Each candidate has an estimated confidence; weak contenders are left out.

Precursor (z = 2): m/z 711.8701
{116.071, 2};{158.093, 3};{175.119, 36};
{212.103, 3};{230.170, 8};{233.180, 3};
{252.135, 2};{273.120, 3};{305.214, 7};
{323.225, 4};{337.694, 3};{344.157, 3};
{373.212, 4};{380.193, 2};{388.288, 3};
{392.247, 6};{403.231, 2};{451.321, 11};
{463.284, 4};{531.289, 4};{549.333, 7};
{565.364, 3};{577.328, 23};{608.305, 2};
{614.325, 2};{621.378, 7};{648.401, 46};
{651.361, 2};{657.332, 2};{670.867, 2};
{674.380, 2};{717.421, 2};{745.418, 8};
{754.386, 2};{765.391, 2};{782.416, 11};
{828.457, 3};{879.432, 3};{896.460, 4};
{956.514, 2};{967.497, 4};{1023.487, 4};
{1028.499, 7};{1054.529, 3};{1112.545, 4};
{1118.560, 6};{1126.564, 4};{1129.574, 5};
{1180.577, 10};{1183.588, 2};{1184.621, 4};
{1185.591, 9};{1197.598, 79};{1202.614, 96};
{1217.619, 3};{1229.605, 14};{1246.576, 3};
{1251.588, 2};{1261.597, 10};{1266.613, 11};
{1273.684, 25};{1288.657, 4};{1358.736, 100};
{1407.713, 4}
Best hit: [+304.2071]-SANPAM[+15.9949]QLDR - fairly high, 90%
Precursor mass error: -0.1 ppm | Cleavages seen: 8 of 9 | Source protein: Peflin (PEF1, Q9UBV8) | Position in protein: 233-242 | Residues whose order the peaks leave open: L8-D9
Identified fragments:
  175.119 y1
  403.231 y3
  531.289 y4
  392.247 b1
  463.284 b2
  577.328 b3
  674.380 b4
  745.418 b5
  158.093 y1-NH3
  273.120 y2-NH3
  614.325 y5-CH4SO
  782.416 y7-CH4SO
  896.460 y8-CH4SO
  967.497 y9-CH4SO
  828.457 b6-CH4SO
  956.514 b7-CH4SO
  1184.621 b9-CH4SO
  549.333 a3
  717.421 a5
  305.214 intact tag

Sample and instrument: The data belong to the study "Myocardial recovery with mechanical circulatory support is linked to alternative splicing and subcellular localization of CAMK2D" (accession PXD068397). Derived from Homo sapiens. Peptides were produced with trypsin as the protease. Instrument of acquisition: Q Exactive HF-X. Where isotope peaks gave a fragment's charge, it was converted to its singly charged m/z.